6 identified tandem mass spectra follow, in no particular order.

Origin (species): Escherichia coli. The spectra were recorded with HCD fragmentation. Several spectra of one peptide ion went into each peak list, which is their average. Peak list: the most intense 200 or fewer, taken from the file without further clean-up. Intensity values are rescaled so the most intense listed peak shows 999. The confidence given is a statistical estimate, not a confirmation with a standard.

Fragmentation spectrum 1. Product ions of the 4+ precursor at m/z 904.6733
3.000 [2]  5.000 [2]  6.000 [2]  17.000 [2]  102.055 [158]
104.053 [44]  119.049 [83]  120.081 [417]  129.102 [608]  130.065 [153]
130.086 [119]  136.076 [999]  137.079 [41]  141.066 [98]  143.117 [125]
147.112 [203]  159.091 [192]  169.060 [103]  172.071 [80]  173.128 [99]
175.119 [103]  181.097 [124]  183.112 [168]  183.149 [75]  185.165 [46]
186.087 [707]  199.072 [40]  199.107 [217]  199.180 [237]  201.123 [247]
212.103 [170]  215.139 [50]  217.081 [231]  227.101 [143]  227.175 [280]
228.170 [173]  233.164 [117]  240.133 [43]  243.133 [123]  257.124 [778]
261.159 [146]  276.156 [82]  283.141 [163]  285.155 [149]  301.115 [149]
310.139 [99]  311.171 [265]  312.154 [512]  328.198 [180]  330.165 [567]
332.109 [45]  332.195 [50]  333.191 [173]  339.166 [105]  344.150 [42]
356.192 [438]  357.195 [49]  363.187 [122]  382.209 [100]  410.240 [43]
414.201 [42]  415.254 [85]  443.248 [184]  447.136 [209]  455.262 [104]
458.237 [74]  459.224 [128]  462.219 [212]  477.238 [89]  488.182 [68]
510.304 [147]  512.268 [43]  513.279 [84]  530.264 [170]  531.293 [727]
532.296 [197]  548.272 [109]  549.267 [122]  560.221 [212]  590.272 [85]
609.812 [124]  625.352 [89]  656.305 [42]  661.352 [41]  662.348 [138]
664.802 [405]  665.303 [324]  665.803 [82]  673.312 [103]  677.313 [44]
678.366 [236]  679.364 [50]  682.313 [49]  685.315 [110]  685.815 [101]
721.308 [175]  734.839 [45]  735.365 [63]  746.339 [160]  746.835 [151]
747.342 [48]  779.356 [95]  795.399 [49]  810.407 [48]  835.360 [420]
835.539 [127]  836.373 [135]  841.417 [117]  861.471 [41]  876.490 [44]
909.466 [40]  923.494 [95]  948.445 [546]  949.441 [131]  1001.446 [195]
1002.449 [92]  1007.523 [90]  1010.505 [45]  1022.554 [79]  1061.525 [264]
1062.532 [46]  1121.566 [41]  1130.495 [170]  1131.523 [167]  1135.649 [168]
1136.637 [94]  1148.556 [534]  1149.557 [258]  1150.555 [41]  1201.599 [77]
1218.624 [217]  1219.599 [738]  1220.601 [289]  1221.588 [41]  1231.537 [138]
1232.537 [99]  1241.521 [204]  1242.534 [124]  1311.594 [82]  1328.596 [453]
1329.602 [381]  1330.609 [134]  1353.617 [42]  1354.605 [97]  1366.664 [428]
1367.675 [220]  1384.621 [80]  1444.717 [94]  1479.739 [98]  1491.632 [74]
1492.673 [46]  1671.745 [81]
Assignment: ANAVVSMYNYDRPSWTGLVYPTEC[Carbamidomethyl]YFPTWK
Confidence: 0.99
Chemical formula: C168H235N39O47S2; Backbone bonds with an ion: 16 of 29; Source protein: Uncharacterized protein YgeY (ygeY, P65807)
Peak identities: y1 at 147.112 | y2 at 333.191 | y4 at 531.293 | y5 at 678.366 | y6 at 841.417 | y7 at 1001.446 | y8 at 1130.495 | y9 at 1231.537 | y10 at 1328.596 | y10^2 at 664.802 | y11 at 1491.632 | y11^2 at 746.339 | b2 at 186.087 | b3 at 257.124 | b4 at 356.192 | b5 at 455.262 | b8 at 836.373 | b12 at 1384.621 | y1-H2O at 129.102 | y1-NH3 at 130.086 | y4-H2O at 513.279 | y10-NH3 at 1311.594 | y27-NH3^2 at 1671.745 | b2-NH3 at 169.060 | b4-NH3 at 339.166 | b7-NH3 at 656.305 | b17-NH3^2 at 948.445 | a4 at 328.198 | internal-PT-H2O at 181.097 | internal-PT at 199.107 | internal-NAV at 285.155 | internal-WTGL at 458.237 | internal-PTEC[Carbamidomethyl] at 488.182 | immonium E at 102.055 | immonium M at 104.053 | immonium F at 120.081 | immonium Y at 136.076 | immonium W at 159.091 | immonium Y+i at 137.079 | b4+i at 357.195 | y4+i at 532.296 | y10^2+i at 665.303 | y10^2+2i at 665.803 | y5+i at 679.364 | y11^2+i at 746.835 | y11^2+2i at 747.342 | y7+i at 1002.449 | y9+i at 1232.537 | y10+i at 1329.602 | y10+2i at 1330.609

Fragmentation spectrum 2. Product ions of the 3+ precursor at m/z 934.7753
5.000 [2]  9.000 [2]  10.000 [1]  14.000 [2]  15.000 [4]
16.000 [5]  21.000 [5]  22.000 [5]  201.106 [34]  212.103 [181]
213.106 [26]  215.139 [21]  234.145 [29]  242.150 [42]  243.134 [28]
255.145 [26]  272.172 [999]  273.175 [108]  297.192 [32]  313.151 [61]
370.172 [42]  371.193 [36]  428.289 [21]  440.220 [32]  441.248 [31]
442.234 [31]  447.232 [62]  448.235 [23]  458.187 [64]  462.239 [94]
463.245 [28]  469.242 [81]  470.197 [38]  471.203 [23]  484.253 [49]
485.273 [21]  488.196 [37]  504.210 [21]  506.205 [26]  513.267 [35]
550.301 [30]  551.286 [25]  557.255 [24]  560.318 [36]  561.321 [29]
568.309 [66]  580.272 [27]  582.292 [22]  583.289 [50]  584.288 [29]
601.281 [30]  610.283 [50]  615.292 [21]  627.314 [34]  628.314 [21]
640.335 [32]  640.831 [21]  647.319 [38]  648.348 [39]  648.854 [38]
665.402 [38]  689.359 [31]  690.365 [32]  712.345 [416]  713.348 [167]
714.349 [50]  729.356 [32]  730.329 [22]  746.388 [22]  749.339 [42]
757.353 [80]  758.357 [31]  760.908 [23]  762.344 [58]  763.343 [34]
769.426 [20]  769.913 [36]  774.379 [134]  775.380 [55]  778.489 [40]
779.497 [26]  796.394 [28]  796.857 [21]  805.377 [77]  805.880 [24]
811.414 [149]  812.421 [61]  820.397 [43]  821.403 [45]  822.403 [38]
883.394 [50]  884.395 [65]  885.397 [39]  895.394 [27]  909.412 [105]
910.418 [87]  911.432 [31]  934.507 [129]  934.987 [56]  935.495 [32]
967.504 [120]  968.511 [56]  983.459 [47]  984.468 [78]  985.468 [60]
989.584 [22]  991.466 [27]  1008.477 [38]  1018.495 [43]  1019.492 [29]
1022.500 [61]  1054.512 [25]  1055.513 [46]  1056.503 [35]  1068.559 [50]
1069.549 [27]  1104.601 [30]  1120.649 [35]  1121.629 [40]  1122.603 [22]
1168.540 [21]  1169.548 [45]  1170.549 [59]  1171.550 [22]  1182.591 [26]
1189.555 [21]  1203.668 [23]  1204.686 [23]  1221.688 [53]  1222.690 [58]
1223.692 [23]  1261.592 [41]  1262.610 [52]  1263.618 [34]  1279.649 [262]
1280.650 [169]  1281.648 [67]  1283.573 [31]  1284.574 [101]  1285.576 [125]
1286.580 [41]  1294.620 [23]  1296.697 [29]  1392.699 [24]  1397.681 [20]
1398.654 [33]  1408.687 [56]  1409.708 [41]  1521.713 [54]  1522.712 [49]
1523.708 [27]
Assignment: AGIEAAN[Deamidated]FPFC[Carbamidomethyl]TIEPN[Deamidated]TGVVPMPDPR
Confidence: 0.90
Chemical formula: C124H188N30O40S2; Backbone bonds with an ion: 11 of 25; Source protein: Ribosome-binding ATPase YchF (ychF, P0ABU2)
Peak identities: y2 at 272.172 | y4 at 484.253 | y5 at 615.292 | y6 at 712.345 | y7 at 811.414 | y9 at 967.504 | y10 at 1068.559 | b3 at 242.150 | b4 at 371.193 | b5 at 442.234 | b6 at 513.267 | y2-NH3 at 255.145 | y3-NH3 at 370.172 | y8-NH3^2 at 447.232 | y11-H2O^2 at 583.289 | b7-H2O at 610.283 | b8-H2O at 757.353 | a6 at 485.273 | internal-C[Carbamidomethyl]TIE at 504.210 | internal-PFC[Carbamidomethyl]T at 506.205 | y2+i at 273.175 | y6+i at 713.348 | y6+2i at 714.349 | b8-H2O+i at 758.357 | y7+i at 812.421 | y9+i at 968.511 | y10+i at 1069.549

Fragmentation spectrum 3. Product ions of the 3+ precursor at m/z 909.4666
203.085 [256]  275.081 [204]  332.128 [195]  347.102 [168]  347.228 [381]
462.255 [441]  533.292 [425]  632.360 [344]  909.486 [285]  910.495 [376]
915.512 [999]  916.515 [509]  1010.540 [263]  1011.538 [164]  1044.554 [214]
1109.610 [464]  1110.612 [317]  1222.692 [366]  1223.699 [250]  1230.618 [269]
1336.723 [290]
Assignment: AMEAPLRQIVLNC[Carbamidomethyl]GEEPSVVAN[Deamidated]TVK
Confidence: 0.99
Chemical formula: C116H196N32O39S2; Backbone bonds with an ion: 12 of 24; Source protein: Chaperonin GroEL (groEL, P0A6F5)
Peak identities: y3 at 347.228 | y4 at 462.255 | y5 at 533.292 | y6 at 632.360 | y9 at 915.512 | y10 at 1044.554 | y12 at 1230.618 | b2 at 203.085 | b3 at 332.128 | b9 at 1010.540 | b10 at 1109.610 | b11 at 1222.692 | internal-NC[Carbamidomethyl] at 275.081 | internal-C[Carbamidomethyl]GE at 347.102 | y9+i at 916.515 | b9+i at 1011.538 | b10+i at 1110.612 | b11+i at 1223.699

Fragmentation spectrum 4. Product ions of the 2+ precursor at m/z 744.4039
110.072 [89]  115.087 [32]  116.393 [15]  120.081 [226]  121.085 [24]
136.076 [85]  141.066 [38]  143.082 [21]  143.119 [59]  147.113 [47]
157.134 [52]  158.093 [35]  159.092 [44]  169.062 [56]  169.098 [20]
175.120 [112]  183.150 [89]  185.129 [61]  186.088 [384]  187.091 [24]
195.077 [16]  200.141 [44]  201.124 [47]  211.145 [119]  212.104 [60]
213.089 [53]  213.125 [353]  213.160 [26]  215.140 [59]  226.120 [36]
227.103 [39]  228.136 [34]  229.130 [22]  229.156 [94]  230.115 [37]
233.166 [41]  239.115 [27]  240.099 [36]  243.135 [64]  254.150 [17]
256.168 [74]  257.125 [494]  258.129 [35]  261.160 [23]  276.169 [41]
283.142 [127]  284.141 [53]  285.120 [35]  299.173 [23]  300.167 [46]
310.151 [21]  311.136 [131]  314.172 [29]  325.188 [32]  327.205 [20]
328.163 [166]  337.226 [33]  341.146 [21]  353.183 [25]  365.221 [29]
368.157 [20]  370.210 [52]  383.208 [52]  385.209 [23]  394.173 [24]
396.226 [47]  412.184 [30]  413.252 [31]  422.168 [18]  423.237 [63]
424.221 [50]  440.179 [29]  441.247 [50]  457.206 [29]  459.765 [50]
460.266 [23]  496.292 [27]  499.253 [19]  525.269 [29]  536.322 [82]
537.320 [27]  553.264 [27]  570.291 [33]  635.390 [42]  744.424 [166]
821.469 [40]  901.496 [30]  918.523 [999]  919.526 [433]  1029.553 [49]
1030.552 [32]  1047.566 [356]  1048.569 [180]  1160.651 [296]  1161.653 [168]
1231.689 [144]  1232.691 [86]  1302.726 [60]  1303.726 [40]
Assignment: ANAALEPWVLFTR
Confidence: 0.99
Chemical formula: C70H106N18O18; Backbone bonds with an ion: 11 of 12
Peak identities: y1 at 175.120 | y2 at 276.169 | y3 at 423.237 | y4 at 536.322 | y5 at 635.390 | y6 at 821.469 | y7 at 918.523 | y7^2 at 459.765 | y8 at 1047.566 | y9 at 1160.651 | y10 at 1231.689 | y11 at 1302.726 | b2 at 186.088 | b3 at 257.125 | b4 at 328.163 | b5 at 441.247 | b6 at 570.291 | y7-NH3 at 901.496 | y8-H2O at 1029.553 | b2-NH3 at 169.062 | b3-H2O at 239.115 | b3-NH3 at 240.099 | b4-H2O at 310.151 | b4-NH3 at 311.136 | b5-NH3 at 424.221 | b6-NH3 at 553.264 | a2 at 158.093 | a3 at 229.130 | a4 at 300.167 | a5 at 413.252 | internal-AA-CO at 115.087 | internal-AA at 143.082 | internal-AL-CO at 157.134 | internal-AL at 185.129 | internal-VL at 213.160 | internal-LE-CO at 215.140 | internal-EP at 227.103 | internal-LF-CO at 233.166 | internal-LE at 243.135 | internal-AAL at 256.168 | internal-LF at 261.160 | internal-PW at 284.141 | internal-ALE at 314.172 | internal-NAAL at 370.210 | internal-PWV at 383.208 | internal-AALE at 385.209 | internal-PWVL at 496.292 | immonium F at 120.081 | immonium W at 159.092 | immonium F+i at 121.085 | b2+i at 187.091 | b3+i at 258.129 | y7^2+i at 460.266 | y4+i at 537.320 | y7+i at 919.526 | y8-H2O+i at 1030.552 | y8+i at 1048.569 | y9+i at 1161.653 | y10+i at 1232.691 | y11+i at 1303.726

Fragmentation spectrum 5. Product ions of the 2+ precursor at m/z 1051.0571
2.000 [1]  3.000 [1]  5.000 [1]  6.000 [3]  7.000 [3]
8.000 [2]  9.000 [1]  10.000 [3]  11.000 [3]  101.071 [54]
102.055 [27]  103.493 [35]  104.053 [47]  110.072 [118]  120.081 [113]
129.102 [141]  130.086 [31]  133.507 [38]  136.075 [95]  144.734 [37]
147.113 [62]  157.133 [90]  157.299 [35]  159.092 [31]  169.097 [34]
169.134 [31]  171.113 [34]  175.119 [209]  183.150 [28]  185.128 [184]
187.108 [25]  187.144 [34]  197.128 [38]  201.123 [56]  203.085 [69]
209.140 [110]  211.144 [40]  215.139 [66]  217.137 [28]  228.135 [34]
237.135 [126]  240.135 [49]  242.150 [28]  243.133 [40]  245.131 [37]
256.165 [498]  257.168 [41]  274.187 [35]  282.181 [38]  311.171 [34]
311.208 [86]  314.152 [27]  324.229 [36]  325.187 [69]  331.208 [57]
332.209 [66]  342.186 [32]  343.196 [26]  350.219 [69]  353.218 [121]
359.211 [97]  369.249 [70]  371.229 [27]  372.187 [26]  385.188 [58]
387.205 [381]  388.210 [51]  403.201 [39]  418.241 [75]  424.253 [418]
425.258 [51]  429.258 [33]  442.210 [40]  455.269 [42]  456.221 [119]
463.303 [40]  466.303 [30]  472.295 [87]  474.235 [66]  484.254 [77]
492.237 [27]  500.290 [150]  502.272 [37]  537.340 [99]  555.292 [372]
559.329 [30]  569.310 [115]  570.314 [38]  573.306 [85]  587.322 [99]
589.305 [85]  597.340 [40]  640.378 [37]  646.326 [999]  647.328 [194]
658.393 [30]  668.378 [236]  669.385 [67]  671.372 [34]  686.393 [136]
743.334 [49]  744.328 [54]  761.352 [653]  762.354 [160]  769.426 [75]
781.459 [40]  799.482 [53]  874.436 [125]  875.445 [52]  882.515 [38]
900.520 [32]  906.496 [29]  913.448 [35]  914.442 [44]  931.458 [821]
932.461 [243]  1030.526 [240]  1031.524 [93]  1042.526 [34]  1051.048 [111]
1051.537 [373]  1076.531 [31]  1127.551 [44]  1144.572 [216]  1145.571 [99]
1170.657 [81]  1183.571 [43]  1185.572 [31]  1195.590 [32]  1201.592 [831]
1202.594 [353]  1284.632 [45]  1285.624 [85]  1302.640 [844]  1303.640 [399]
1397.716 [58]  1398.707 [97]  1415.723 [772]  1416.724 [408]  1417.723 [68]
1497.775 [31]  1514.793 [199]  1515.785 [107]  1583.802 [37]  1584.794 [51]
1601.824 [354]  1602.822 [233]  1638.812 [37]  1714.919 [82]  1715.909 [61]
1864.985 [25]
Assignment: AIAMLSVLTGNVGIN[Deamidated]GGNSGVR
Confidence: 0.99
Chemical formula: C88H153N27O30S; Backbone bonds with an ion: 19 of 21; Source protein: Probable dimethyl sulfoxide reductase chain YnfF (ynfF, P77783)
Peak identities: y1 at 175.119 | y2 at 274.187 | y3 at 331.208 | y4 at 418.241 | y6 at 589.305 | y7 at 646.326 | y8 at 761.352 | y9 at 874.436 | y10 at 931.458 | y11 at 1030.526 | y12 at 1144.572 | y13 at 1201.592 | y14 at 1302.640 | y15 at 1415.723 | y16 at 1514.793 | y17 at 1601.824 | y18 at 1714.919 | b2 at 185.128 | b3 at 256.165 | b4 at 387.205 | b5 at 500.290 | b6 at 587.322 | b7 at 686.393 | b9 at 900.520 | b12 at 1170.657 | y8-NH3 at 744.328 | y10-H2O at 913.448 | y12-NH3 at 1127.551 | y13-H2O at 1183.571 | y14-H2O at 1284.632 | y15-H2O at 1397.716 | y15-NH3 at 1398.707 | y16-NH3 at 1497.775 | y17-H2O at 1583.802 | y17-NH3 at 1584.794 | b6-H2O at 569.310 | b7-H2O at 668.378 | b8-H2O at 781.459 | b9-H2O at 882.515 | a2 at 157.133 | a4 at 359.211 | a5 at 472.295 | a6 at 559.329 | a7 at 658.393 | p^2 at 1051.048 | internal-SV-H2O at 169.097 | internal-GI at 171.113 | internal-SV at 187.108 | internal-LT-CO at 187.144 | internal-LT-H2O at 197.128 | internal-LS at 201.123 | internal-AM at 203.085 | internal-LT at 215.139 | internal-ML-CO at 217.137 | internal-ML at 245.131 | internal-VLTG at 371.229 | internal-TGNV at 372.187 | internal-AMLS at 403.201 | internal-IAML at 429.258 | immonium M at 104.053 | b3+i at 257.168 | b4+i at 388.210 | b6-H2O+i at 570.314 | y7+i at 647.328 | b7-H2O+i at 669.385 | y8+i at 762.354 | y9+i at 875.445 | y10+i at 932.461 | y11+i at 1031.524 | y12+i at 1145.571 | y13+i at 1202.594 | y14+i at 1303.640 | y15+i at 1416.724 | y15+2i at 1417.723 | y16+i at 1515.785 | y17+i at 1602.822 | y18+i at 1715.909

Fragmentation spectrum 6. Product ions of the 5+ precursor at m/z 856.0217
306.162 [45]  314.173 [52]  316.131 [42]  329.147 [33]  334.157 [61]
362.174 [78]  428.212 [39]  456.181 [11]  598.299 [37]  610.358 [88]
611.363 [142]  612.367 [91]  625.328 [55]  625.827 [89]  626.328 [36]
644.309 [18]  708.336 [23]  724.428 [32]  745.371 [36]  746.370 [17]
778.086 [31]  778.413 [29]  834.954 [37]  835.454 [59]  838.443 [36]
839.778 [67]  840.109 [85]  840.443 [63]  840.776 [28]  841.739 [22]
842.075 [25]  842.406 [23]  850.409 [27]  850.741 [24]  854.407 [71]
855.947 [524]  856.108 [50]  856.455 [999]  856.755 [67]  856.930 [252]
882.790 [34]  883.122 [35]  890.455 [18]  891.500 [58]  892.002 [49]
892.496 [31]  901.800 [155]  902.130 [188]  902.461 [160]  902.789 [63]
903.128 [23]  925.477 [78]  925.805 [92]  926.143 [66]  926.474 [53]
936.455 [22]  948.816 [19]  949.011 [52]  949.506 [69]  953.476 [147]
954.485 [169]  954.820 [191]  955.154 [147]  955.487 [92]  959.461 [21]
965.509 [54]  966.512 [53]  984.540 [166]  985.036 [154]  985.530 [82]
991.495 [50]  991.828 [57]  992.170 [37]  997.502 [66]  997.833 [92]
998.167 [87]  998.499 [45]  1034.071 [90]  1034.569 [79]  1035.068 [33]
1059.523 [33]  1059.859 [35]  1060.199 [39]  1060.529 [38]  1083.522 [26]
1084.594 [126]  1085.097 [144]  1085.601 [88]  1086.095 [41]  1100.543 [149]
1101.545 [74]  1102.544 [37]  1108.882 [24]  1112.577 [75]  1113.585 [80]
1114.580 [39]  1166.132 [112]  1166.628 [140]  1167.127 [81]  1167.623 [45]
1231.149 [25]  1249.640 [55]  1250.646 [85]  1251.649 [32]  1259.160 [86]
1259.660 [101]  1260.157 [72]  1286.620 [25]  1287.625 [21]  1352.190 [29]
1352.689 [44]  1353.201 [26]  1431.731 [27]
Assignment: AAGEKPENGVFWESAGEGEYTVADITKEDRGTEITLHLR
Confidence: 0.90
Chemical formula: C186H287N51O65; Backbone bonds with an ion: 17 of 38; Source protein: Chaperone protein HtpG (htpG, P0A6Z3)
Peak identities: y14^2 at 834.954 | y15^2 at 891.500 | y16^2 at 949.011 | y17^2 at 984.540 | y18^2 at 1034.071 | y19^2 at 1084.594 | y20^2 at 1166.132 | y22^2 at 1259.160 | y22^3 at 839.778 | y23^3 at 882.790 | y24^2 at 1352.190 | y24^3 at 901.800 | y25^3 at 925.477 | y26^3 at 954.485 | y27^3 at 997.502 | y28^3 at 1059.523 | b4 at 329.147 | b9 at 854.407 | b10 at 953.476 | b11 at 1100.543 | b12 at 1286.620 | b13^2 at 708.336 | y22-NH3^2 at 1250.646 | b10-NH3 at 936.455 | b11-NH3 at 1083.522 | internal-FW-CO at 306.162 | internal-WE at 316.131 | internal-FW at 334.157 | internal-PENGVF at 644.309 | y14^2+i at 835.454 | y22^3+i at 840.109 | y22^3+2i at 840.443 | y22^3+3i at 840.776 | y23^3+i at 883.122 | y15^2+i at 892.002 | y15^2+2i at 892.496 | y24^3+i at 902.130 | y24^3+2i at 902.461 | y24^3+3i at 902.789 | y25^3+i at 925.805 | y25^3+2i at 926.143 | y25^3+3i at 926.474 | y16^2+i at 949.506 | y26^3+i at 954.820 | y26^3+2i at 955.154 | y26^3+3i at 955.487 | y17^2+i at 985.036 | y17^2+2i at 985.530 | y27^3+i at 997.833 | y27^3+2i at 998.167 | y27^3+3i at 998.499 | y18^2+i at 1034.569 | y18^2+2i at 1035.068 | y28^3+i at 1059.859 | y28^3+2i at 1060.199 | y28^3+3i at 1060.529 | y19^2+i at 1085.097 | y19^2+2i at 1085.601 | y19^2+3i at 1086.095 | b11+i at 1101.545 | b11+2i at 1102.544 | y20^2+i at 1166.628 | y20^2+2i at 1167.127 | y20^2+3i at 1167.623 | y22^2+i at 1259.660 | y22^2+2i at 1260.157 | b12+i at 1287.625 | y24^2+i at 1352.689 | y24^2+2i at 1353.201